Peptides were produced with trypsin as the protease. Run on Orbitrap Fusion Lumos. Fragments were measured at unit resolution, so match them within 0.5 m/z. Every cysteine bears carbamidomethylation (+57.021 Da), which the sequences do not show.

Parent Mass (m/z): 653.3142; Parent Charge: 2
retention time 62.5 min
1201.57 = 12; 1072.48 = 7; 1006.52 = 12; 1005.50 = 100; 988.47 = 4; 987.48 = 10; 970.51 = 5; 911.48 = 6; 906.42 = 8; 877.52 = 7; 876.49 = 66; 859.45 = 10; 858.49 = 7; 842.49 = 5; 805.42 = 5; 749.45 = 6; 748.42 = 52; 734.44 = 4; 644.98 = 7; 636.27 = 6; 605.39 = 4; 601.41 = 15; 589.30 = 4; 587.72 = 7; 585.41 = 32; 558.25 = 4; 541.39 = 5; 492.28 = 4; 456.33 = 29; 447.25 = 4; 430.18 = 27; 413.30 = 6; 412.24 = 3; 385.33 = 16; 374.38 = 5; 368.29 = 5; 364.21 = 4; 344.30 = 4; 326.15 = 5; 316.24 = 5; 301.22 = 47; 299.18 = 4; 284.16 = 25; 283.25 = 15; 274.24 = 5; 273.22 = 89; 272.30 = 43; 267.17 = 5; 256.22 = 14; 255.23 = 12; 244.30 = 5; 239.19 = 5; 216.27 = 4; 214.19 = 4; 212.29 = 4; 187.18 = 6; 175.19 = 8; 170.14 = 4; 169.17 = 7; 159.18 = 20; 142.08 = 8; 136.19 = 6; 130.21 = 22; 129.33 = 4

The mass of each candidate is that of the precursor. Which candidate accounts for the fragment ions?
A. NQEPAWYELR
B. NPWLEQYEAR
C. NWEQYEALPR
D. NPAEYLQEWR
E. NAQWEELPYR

C, NWEQYEALPR.

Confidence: 99%
Peak labels:
136.19: Imm-Y
159.18: Imm-W
175.19: y1
255.23: y2-NH3
272.30: y2
273.22: a2
283.25: b2-H2O
284.16: b2-NH3
301.22: b2
368.29: y3-NH3
385.33: y3
412.24: b3-H2O
413.30: b3-NH3
430.18: b3
456.33: y4
541.39: b4-NH3
558.25: b4
585.41: y5
748.42: y6
749.45: y6 isotope
858.49: y7-H2O
859.45: y7-NH3
876.49: y7
877.52: y7 isotope
987.48: y8-H2O
1005.50: y8
1006.52: y8 isotope